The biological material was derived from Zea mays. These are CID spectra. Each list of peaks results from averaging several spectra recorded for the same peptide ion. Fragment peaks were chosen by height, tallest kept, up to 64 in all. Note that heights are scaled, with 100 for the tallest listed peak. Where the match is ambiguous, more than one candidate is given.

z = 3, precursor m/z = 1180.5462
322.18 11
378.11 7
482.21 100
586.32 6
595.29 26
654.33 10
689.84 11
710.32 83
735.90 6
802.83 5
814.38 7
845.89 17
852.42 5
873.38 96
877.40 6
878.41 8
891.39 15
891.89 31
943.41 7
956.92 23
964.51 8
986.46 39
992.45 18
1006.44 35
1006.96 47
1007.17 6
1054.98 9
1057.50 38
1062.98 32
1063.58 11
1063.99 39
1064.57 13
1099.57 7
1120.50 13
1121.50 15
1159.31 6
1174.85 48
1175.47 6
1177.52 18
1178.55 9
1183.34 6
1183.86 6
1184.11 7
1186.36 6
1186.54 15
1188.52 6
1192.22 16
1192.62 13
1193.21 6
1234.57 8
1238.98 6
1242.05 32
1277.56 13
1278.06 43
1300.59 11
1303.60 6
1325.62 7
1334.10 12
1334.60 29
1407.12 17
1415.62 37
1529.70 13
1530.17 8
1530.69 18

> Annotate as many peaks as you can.
| m/z | ion |
|---|---|
| 322.18 | y(2) |
| 482.21 | y(3) |
| 595.29 | y(4) |
| 710.32 | y(5) |
| 873.38 | y(6) |
| 986.46 | y(7) |
| 1057.50 | y(8) |
| 1186.54 | y(9) |
| 1300.59 | y(10) |
| 1415.62 | y(11) |
| 814.38 | y(13)++ |
| 1238.98 | y(20)++ |
| 586.32 | b(6) |
| 964.51 | b(9) |
| 1063.58 | b(10) |
| 1192.62 | b(11) |
| 654.33 | b(12)++ |
| 689.84 | b(13)++ |
| 891.39 | b(16)++ |
| 956.92 | b(17)++ |
| 1006.44 | b(18)++ |
| 1062.98 | b(19)++ |
| 1120.50 | b(20)++ |
| 1177.52 | b(21)++ |
| 1242.05 | b(22)++ |
| 1277.56 | b(23)++ |
| 1334.10 | b(24)++ |
| 1529.70 | b(27)++ |
| 1325.62 | b(24)-NH3++ |
| 1407.12 | b(25)-NH3++ |
| 1174.85 | precursor-NH3+++ |
| 891.89 | b(16)++ isotope |
| 1006.96 | b(18)++ isotope |
| 1064.57 | b(10) isotope |
| 1334.60 | b(24)++ isotope |

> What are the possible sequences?
#1 NATLSVHQLVEN[+0.9840]ADQC[+57.0215]MVLDNEALYDIC[+57.0215]FR (confidence 0.90)
#2 N[+0.9840]ATLSVHQLVENADQC[+57.0215]MVLDNEALYDIC[+57.0215]FR (confidence 0.05)
Localization is not certain.